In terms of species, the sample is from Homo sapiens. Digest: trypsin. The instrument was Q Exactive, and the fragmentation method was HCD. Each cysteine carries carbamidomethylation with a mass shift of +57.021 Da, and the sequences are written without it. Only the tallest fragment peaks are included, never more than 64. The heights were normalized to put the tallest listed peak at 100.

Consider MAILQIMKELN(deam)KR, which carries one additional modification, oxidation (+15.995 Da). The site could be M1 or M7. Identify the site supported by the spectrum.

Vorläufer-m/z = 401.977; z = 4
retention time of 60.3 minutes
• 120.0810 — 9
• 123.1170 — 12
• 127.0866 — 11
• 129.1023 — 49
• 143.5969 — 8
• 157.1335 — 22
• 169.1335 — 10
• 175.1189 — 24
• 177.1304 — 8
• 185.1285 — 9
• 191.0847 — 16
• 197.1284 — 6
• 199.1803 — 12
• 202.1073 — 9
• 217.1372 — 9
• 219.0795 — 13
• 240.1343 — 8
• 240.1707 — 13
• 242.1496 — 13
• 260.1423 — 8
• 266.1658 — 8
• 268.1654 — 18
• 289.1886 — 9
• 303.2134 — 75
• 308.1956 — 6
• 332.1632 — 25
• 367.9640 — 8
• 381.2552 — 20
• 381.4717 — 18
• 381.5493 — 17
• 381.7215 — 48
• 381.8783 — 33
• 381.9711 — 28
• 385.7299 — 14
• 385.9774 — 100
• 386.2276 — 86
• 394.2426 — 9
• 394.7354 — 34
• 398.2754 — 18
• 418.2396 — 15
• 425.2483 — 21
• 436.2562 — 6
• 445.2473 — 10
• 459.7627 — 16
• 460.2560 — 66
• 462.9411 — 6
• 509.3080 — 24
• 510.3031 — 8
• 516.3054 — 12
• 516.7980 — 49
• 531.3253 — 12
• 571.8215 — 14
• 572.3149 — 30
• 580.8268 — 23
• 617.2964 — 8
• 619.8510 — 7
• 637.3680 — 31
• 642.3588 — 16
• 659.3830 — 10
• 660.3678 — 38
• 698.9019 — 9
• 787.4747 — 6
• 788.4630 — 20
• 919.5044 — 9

M1 bears the modification, and the peptide is M(ox)AILQIMKELN(deam)KR. Agreement with y7++ at 460.2560, y8++ at 516.7980 and y10++ at 637.3680 is found for M1 but not for M7.

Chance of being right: 99%
Explained peaks: precursor-CH4SO++++ (385.9774) | precursor-CH4SO++++ M+1 (386.2276) | y2 (303.2134) | y7++ (460.2560) | y8++ (516.7980) | y5 (660.3678) | y6++ (394.7354) | y10++ (637.3680) | y9-NH3++ (572.3149) | b3 (332.1632) | y1 (175.1189) | b5-CH4SO (509.3080) | y9++ (580.8268) | internal-AI-CO (157.1335) | y10+++ (425.2483) | y6 (788.4630) | b3-CH4SO (268.1654) | a2 (191.0847) | y5-H2O (642.3588) | y3 (418.2396) | y9-H2O++ (571.8215) | y6-H2O++ (385.7299) | internal-LQ (242.1496) | b2 (219.0795) | y4 (531.3253) | b4 (445.2473) | internal-AI (185.1285) | y7 (919.5044) | y4++ (266.1658) | internal-MK (260.1423) | y2-NH3++ (143.5969) | y11+++ (462.9411)